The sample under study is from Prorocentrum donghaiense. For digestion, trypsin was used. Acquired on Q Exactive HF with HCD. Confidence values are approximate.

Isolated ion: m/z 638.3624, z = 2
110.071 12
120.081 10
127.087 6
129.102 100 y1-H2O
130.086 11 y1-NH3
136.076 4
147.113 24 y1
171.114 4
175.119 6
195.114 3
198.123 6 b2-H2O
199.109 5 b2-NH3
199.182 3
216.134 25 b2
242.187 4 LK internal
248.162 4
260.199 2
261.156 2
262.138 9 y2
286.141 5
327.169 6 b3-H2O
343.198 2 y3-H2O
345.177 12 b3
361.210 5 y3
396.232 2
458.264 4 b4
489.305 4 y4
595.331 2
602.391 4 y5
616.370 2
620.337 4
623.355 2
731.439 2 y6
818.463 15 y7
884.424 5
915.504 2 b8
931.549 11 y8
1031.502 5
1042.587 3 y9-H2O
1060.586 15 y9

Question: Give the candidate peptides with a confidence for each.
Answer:
1) SKELSELKVDK	secure, 99%

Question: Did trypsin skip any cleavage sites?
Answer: Cleavage was missed after K2 and K8, for a total of 2.